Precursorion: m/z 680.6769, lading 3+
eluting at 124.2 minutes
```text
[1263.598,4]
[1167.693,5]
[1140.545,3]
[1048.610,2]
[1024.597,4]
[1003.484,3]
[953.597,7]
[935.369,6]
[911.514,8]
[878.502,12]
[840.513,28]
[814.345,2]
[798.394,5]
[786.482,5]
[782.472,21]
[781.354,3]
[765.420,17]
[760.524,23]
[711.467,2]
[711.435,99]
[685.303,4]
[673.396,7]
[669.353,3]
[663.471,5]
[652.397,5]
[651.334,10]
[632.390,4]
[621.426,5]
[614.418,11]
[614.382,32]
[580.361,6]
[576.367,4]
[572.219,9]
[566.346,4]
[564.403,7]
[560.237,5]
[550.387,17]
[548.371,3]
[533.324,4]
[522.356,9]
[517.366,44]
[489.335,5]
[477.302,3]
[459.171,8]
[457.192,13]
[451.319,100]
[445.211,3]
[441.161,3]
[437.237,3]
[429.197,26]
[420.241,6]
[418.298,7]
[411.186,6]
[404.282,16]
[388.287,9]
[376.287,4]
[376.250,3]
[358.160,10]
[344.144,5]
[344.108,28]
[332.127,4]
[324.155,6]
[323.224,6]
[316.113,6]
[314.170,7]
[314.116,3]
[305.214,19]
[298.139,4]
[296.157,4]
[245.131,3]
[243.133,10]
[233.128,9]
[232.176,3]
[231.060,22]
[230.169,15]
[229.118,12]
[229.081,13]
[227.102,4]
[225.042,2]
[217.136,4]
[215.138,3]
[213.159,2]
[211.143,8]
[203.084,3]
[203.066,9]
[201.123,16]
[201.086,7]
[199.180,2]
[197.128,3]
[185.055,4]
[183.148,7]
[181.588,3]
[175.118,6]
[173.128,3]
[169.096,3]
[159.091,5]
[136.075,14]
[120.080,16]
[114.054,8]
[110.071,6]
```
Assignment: [Acetyl]-ADDIDIEAMLEAPYK[TMTpro] (confidence 0.99)
Modified residues: acetylation on the N-terminus and a TMTpro tag on K15; Formula: C84[13C]7H143N17[15N]2O31S; Calculated monoisotopic mass: 2039.0094 Da; Share of listed intensity explained: 46%; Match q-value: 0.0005; Organism: Mus musculus; Residues the ladder does not order: A8-M9
Fragment ions: b1 114.05 | immonium Y 136.08 | a2 201.09 | b2 229.08 | IEA-18 internal 296.16 | EAP internal 298.14 | whole tag 305.21 | EAM-18 internal 314.12 | IEA internal 314.17 | a3 316.11 | EAM internal 332.13 | b3 344.11 | DDI internal 344.14 | DIE internal 358.16 | a4 429.20 | IEAM internal 445.21 | y1 451.32 | b4 457.19 | DDID internal 459.17 | b5 572.22 | y2 614.38 | y9-18^2 669.35 | b6 685.30 | y3 711.44 | y4 782.47 | b7 814.35 | y5 911.51 | y6 1024.60

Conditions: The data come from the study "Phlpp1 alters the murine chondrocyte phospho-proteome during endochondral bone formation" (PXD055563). The sample was taken from Mus musculus. Conditions of this sample: material: chondrocytes; extract: total protein (unenriched); fraction: 03. Enzyme: trypsin. MS instrument: Orbitrap Fusion Lumos.